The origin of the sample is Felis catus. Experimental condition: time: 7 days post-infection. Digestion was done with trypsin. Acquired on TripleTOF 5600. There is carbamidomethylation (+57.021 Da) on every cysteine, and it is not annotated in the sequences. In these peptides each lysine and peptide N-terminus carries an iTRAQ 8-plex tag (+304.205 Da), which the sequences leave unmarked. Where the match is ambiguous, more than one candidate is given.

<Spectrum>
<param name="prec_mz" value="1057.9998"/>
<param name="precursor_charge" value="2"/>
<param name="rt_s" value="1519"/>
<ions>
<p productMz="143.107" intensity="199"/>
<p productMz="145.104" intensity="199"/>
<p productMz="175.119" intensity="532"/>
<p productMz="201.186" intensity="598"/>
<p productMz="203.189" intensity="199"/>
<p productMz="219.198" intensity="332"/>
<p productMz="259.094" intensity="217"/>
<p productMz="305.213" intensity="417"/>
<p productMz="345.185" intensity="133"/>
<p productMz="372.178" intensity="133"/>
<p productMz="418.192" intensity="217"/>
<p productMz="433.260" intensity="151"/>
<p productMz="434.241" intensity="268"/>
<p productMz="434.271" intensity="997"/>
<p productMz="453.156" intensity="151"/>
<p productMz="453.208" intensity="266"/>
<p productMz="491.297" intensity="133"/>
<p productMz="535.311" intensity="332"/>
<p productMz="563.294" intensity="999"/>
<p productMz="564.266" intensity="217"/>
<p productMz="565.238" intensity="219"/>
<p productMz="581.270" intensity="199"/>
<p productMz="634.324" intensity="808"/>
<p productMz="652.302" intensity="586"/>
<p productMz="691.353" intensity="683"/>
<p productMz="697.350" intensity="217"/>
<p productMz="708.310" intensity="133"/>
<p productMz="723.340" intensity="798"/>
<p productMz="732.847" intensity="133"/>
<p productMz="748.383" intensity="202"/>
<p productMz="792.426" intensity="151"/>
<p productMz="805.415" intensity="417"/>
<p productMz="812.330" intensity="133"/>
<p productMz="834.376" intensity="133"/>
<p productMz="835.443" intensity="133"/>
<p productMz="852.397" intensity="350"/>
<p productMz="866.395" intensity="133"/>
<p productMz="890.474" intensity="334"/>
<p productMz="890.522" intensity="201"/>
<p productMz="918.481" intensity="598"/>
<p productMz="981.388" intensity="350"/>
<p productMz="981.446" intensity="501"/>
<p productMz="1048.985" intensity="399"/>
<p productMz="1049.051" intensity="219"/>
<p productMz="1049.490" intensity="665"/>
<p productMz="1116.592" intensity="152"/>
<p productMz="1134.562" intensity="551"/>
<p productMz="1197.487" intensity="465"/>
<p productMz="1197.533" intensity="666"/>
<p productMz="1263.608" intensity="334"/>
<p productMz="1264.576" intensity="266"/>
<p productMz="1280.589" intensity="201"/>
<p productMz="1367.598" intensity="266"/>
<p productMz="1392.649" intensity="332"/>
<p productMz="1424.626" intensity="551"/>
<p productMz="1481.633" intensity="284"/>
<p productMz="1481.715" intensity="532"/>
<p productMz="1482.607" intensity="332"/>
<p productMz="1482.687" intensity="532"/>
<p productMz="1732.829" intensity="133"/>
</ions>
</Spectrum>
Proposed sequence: EEAGGGISEEEAAQYDR [99%]
Modifications: only the fixed ones
Mass error: +6.8 ppm
Intensity explained: 57%
Backbone bonds with an ion: 13 of 16
Source protein: SUMO-activating enzyme subunit 1 (SAE1, A0ABI8AEC6)
Observed mass: 2113.985 Da
Peak labels: 175.119 y1 | 453.208 y3 | 581.270 y4 | 652.302 y5 | 723.340 y6 | 852.397 y7 | 981.446 y8 | 1197.487 y10 | 1367.598 y12 | 1424.626 y13 | 1481.633 y14 | 563.294 b2 | 634.324 b3 | 691.353 b4 | 748.383 b5 | 805.415 b6 | 918.481 b7 | 1134.562 b9 | 1263.608 b10 | 1392.649 b11 | 834.376 y7-H2O | 535.311 a2 | 1048.985 precursor-H2O^2 | 1049.490 precursor-NH3^2 | 259.094 int EE | 305.213 intact tag